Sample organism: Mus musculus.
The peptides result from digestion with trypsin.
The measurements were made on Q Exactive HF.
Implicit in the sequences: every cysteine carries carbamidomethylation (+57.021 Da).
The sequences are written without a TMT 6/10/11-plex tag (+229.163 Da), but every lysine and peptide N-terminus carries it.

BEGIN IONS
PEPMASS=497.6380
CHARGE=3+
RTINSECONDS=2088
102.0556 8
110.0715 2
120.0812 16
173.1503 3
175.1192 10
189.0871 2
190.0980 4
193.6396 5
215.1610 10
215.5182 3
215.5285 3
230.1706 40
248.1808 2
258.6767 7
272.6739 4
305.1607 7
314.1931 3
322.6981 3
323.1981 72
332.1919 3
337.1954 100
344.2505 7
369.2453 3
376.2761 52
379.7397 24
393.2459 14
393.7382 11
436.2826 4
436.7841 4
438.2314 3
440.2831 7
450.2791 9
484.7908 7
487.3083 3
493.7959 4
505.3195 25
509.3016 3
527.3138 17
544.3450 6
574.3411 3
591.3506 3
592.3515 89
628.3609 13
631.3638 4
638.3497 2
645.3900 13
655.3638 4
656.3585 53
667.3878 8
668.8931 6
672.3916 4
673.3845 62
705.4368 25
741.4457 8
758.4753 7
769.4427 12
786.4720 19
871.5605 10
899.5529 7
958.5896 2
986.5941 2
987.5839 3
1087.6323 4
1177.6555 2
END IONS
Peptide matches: {"RASEIISEK": 0.99}
PTMs: only the fixed ones; Chemical formula: C59[13C]8H117N15[15N]2O20; Monoisotopic mass: 1489.8870 Da; Precursor mass error: +3.5 ppm; Matched intensity: 69%; From protein: Nebulin (Neb, A0A571BF58); Position in protein: 2432-2440; Measured neutral mass: 1489.892 Da; Residues whose order the peaks leave open: A2-S3
Fragment assignments: 102.0556 imm. E, 193.6396 b1^2, 230.1706 whole tag, 272.6739 b3^2, 337.1954 b4^2, 376.2761 y1, 393.7382 b5^2, 440.2831 b2-NH3, 450.2791 b6^2, 484.7908 b7-H2O^2, 487.3083 y2-H2O, 493.7959 b7^2, 505.3195 y2, 527.3138 b3-NH3, 544.3450 b3, 574.3411 y3-H2O, 592.3515 y3, 645.3900 a4, 656.3585 b4-NH3, 673.3845 b4, 705.4368 y4, 758.4753 a5, 769.4427 b5-NH3, 786.4720 b5, 871.5605 a6, 899.5529 b6, 958.5896 a7, 986.5941 b7